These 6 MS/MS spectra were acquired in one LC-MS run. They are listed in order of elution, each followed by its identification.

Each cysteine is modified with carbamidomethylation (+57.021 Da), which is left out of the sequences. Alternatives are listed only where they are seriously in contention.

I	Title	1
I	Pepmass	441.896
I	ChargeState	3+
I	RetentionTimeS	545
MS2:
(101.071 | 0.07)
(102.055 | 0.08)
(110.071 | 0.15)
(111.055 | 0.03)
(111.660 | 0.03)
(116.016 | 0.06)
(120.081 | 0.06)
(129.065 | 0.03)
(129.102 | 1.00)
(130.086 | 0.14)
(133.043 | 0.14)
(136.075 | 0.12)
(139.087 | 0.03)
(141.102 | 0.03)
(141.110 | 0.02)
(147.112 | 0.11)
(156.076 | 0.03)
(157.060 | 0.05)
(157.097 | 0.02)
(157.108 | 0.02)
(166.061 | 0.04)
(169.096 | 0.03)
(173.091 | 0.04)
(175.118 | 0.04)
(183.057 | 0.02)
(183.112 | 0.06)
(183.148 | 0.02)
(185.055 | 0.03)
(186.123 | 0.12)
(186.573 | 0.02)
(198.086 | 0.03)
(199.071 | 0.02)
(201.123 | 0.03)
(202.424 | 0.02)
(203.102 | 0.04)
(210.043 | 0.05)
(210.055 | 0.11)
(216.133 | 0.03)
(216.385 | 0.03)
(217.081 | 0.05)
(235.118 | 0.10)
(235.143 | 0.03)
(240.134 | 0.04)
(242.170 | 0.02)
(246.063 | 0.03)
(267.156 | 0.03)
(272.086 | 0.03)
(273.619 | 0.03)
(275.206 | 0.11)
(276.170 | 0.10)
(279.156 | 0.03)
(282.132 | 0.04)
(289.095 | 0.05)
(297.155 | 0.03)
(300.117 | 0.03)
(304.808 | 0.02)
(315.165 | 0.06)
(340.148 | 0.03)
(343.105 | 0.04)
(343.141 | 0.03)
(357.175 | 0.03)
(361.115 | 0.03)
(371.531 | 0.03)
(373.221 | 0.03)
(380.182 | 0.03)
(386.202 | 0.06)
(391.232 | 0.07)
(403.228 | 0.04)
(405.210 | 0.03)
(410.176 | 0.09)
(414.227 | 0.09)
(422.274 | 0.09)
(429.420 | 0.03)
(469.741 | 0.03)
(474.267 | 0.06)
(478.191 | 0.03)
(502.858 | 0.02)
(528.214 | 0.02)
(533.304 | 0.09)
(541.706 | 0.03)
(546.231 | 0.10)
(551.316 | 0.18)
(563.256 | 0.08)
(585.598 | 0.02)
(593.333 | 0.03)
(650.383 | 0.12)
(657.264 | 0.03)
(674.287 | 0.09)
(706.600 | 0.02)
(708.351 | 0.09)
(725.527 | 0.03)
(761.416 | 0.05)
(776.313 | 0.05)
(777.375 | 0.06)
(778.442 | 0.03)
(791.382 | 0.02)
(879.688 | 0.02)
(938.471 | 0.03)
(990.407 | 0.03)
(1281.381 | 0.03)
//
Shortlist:
* GKEACQVEFKK [99%]
Intensity explained: 51% | Order not fixed by the main ion series: G1-K2
Assignments: 147.112 -> y1, 275.206 -> y2, 422.274 -> y3, 551.316 -> y4, 650.383 -> y5, 778.442 -> y6, 938.471 -> y7, 469.741 -> y7^2, 186.123 -> b2, 315.165 -> b3, 386.202 -> b4, 546.231 -> b5, 273.619 -> b5^2, 674.287 -> b6, 129.102 -> y1-18, 130.086 -> y1-17, 533.304 -> y4-18, 267.156 -> y4-18^2, 761.416 -> y6-17, 169.096 -> b2-17, 297.155 -> b3-18, 657.264 -> b6-17, 343.105 -> internal-EAC-18, 357.175 -> internal-QVE, 361.115 -> internal-EAC, 405.210 -> internal-EFK, 101.071 -> imm(Q), 102.055 -> imm(E), 120.081 -> imm(F), 133.043 -> imm(C(cam))

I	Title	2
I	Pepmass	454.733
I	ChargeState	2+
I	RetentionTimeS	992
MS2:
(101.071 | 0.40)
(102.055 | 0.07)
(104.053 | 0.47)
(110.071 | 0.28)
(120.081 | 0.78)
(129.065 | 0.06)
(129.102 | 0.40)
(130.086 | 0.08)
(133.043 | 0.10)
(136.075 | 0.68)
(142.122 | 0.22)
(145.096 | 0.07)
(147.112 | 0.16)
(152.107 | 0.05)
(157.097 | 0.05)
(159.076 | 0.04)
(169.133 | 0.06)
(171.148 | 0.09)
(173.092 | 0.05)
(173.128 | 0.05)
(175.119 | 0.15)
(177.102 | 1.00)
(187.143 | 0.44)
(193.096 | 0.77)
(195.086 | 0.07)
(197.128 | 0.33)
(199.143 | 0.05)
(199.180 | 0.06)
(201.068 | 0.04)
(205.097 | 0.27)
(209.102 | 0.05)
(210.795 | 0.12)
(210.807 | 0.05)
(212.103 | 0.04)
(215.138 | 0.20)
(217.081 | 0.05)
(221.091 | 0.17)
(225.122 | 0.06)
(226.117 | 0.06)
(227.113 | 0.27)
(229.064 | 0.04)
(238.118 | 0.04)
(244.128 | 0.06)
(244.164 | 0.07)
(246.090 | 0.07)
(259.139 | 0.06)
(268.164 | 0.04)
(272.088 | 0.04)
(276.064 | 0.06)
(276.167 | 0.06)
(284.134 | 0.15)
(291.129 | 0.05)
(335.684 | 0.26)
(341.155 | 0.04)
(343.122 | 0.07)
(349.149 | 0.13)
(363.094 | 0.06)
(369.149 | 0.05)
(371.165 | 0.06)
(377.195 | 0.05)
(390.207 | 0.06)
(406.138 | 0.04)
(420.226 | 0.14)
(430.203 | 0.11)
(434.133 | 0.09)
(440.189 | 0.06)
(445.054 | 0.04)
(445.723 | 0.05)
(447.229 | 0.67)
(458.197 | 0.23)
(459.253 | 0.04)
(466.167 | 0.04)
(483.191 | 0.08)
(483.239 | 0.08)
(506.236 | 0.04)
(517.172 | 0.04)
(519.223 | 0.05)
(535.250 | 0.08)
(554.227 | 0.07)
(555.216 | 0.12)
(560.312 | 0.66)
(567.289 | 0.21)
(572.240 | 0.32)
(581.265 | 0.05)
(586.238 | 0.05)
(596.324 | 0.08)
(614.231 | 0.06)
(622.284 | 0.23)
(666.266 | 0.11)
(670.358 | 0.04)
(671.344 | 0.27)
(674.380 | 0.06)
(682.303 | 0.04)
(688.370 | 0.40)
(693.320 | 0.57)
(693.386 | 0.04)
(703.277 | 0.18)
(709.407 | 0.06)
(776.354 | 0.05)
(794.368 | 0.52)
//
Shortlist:
* GYQLGNTR [99%]
Intensity explained: 31% | Order not fixed by the main ion series: G1-Y2
Assignments: 175.119 -> y1, 276.167 -> y2, 390.207 -> y3, 447.229 -> y4, 560.312 -> y5, 688.370 -> y6, 221.091 -> b2, 349.149 -> b3, 259.139 -> y2-17, 430.203 -> y4-17, 670.358 -> y6-18, 671.344 -> y6-17, 335.684 -> y6-18^2, 193.096 -> a2, 445.723 -> precursor-18^2, 101.071 -> imm(Q), 136.075 -> imm(Y)

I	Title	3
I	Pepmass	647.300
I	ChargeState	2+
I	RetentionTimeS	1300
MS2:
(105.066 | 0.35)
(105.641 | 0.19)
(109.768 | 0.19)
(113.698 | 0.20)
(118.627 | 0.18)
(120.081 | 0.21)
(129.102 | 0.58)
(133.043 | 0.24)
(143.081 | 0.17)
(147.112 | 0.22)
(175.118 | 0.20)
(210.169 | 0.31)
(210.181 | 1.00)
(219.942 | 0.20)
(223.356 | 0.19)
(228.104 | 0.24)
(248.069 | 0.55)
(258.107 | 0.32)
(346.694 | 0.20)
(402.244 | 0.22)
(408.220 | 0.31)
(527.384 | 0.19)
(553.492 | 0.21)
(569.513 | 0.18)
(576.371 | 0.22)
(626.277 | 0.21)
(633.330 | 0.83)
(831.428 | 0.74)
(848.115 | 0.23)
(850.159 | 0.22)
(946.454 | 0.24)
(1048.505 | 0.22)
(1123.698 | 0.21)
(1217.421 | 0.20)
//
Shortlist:
* SCTNPTPQFGGK [90%]
Intensity explained: 36% | Order not fixed by the main ion series: S1-C2, T3-N4, P5-T6, P7-Q8, F9-G11
Assignments: 147.112 -> y1, 408.220 -> y4, 633.330 -> y6, 831.428 -> y8, 248.069 -> b2, 129.102 -> y1-18, 120.081 -> imm(F), 133.043 -> imm(C(cam))

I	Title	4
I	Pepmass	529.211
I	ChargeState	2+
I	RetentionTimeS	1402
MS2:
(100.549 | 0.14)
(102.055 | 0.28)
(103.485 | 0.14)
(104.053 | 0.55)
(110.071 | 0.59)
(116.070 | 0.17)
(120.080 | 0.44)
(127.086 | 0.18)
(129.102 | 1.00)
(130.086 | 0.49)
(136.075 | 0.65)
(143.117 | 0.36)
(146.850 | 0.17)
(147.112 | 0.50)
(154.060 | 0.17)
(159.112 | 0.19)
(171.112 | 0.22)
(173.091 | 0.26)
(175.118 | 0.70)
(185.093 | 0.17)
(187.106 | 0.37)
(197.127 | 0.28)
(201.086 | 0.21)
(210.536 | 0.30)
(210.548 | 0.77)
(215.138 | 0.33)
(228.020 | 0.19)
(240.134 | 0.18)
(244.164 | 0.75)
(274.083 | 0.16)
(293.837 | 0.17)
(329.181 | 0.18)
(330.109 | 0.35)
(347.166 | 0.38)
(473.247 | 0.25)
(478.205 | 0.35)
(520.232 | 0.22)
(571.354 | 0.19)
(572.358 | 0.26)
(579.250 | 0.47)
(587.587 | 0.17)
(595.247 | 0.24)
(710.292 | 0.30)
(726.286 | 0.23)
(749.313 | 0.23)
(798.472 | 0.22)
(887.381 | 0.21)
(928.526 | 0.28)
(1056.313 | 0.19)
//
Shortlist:
* EAM[+15.9949]MTMGDR [85%]
* EAMM[+15.9949]TMGDR [10%]
Positional isomers that this scan does not fully resolve.
Intensity explained: 24% | Order not fixed by the main ion series: E1-A2, G7-D8
Assignments, assuming the first: 175.118 -> y1, 347.166 -> y3, 478.205 -> y4, 579.250 -> y5, 710.292 -> y6, 201.086 -> b2, 330.109 -> b3-18, 102.055 -> a1, 173.091 -> a2, 104.053 -> imm(M)

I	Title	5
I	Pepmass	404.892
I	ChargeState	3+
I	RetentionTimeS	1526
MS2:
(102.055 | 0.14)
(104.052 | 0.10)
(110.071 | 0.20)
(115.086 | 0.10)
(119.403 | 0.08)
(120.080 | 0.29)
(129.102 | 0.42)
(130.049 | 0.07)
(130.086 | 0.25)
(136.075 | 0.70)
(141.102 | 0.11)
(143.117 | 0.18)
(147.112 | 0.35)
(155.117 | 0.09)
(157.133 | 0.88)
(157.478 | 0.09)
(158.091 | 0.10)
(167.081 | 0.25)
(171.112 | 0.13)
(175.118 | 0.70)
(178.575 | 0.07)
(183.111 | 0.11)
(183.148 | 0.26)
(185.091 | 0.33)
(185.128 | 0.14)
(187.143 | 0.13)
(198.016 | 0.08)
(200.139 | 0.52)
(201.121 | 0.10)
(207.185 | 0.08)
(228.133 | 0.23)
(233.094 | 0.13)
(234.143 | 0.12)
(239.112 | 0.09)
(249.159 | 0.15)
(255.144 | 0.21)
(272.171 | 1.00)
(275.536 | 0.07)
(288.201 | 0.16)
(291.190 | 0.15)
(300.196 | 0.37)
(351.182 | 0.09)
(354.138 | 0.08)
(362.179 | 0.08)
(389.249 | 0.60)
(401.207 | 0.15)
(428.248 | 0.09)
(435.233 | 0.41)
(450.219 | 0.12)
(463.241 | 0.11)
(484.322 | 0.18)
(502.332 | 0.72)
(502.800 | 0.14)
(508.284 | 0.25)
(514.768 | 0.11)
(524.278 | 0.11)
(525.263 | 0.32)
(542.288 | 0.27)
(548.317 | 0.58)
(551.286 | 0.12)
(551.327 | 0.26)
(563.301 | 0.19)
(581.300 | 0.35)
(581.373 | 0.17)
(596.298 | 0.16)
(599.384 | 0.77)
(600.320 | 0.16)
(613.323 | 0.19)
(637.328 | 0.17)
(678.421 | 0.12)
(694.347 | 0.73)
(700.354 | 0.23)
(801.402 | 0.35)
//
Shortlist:
* ALNITHLESSK [99%]
Intensity explained: 22% | Order not fixed by the main ion series: A1-L2, N3-I4, E8-S9
Assignments: 147.112 -> y1, 234.143 -> y2, 450.219 -> y4, 563.301 -> y5, 700.354 -> y6, 801.402 -> y7, 401.207 -> y7^2, 514.768 -> y9^2, 185.128 -> b2, 129.102 -> y1-18, 130.086 -> y1-17, 525.263 -> b10-17^2, 157.133 -> a2, 102.055 -> imm(E), 110.071 -> imm(H)

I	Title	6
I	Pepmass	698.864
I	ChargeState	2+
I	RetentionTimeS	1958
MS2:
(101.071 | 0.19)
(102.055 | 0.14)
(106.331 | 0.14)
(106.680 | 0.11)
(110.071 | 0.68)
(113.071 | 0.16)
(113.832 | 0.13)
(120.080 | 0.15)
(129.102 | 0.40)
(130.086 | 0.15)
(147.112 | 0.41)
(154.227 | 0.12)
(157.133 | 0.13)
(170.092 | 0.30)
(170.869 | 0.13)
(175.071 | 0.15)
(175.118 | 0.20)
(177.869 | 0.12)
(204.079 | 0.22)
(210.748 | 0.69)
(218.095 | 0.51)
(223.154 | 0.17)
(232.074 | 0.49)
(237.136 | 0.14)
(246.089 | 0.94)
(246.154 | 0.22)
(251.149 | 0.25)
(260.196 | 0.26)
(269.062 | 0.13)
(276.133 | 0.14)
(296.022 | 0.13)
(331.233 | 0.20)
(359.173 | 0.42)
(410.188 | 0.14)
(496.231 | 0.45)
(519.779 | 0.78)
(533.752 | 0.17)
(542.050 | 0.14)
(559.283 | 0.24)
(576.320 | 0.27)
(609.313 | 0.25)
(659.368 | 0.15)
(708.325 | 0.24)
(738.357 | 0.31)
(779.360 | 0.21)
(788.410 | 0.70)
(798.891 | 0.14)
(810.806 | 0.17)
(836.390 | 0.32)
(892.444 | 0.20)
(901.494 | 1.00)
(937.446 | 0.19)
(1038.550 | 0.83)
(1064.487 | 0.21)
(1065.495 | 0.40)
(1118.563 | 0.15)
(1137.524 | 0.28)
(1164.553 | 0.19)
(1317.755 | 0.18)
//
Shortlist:
* NMIHIEAQEAIK [99%]
Intensity explained: 59% | Order not fixed by the main ion series: N1-M2, A7-Q8
Assignments: 147.112 -> y1, 260.196 -> y2, 331.233 -> y3, 659.368 -> y6, 788.410 -> y7, 901.494 -> y8, 1038.550 -> y9, 519.779 -> y9^2, 576.320 -> y10^2, 246.089 -> b2, 359.173 -> b3, 496.231 -> b4, 609.313 -> b5, 738.357 -> b6, 937.446 -> b8, 533.752 -> b9^2, 1137.524 -> b10, 129.102 -> y1-18, 130.086 -> y1-17, 218.095 -> a2, 223.154 -> internal-IH-28, 251.149 -> internal-IH, 101.071 -> imm(Q), 102.055 -> imm(E), 110.071 -> imm(H)

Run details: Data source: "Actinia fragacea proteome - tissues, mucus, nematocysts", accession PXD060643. Sample source (organism): Actinia fragacea. Sample conditions: extract: SDT buffer protein extract, trypsin digest. Digestion: trypsin. Instrument for these spectra: Q Exactive HF.